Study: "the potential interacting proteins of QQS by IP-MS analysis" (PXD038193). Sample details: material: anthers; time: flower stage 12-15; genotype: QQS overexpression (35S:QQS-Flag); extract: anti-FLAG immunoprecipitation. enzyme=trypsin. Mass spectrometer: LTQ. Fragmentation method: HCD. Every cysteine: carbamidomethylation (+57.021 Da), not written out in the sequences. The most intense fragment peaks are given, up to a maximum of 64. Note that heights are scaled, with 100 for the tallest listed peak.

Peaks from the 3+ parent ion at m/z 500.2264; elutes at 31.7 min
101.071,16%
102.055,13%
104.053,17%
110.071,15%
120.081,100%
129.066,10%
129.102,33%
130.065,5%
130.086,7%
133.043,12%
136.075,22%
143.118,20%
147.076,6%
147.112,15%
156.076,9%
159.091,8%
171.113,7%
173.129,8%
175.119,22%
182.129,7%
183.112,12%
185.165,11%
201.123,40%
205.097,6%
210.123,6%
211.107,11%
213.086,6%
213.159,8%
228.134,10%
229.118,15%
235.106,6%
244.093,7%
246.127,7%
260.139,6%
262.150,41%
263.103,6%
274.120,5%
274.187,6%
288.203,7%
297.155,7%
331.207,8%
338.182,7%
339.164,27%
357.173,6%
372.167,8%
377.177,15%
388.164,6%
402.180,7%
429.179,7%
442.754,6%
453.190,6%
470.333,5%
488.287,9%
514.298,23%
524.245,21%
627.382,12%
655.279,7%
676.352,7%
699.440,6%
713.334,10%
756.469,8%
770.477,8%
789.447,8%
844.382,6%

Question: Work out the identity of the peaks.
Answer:
175.119  y1
262.150  y2
377.177  y3
524.245  y4
655.279  y5
235.106  b2
372.167  b3
844.382  b7
338.182  internal SHL
102.055  immonium E
104.053  immonium M
110.071  immonium H
120.081  immonium F

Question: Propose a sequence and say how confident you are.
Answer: FSHLTEEMFDSR (0.99)

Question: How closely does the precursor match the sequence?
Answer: The deviation from the calculated m/z of 500.2259 is +1.0 ppm.

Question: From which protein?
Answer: N-terminal acetyltransferase B complex auxiliary subunit NAA25 (NAA25, F4KEY9), residues 364 to 375 (other genes whose proteins hold it: 4).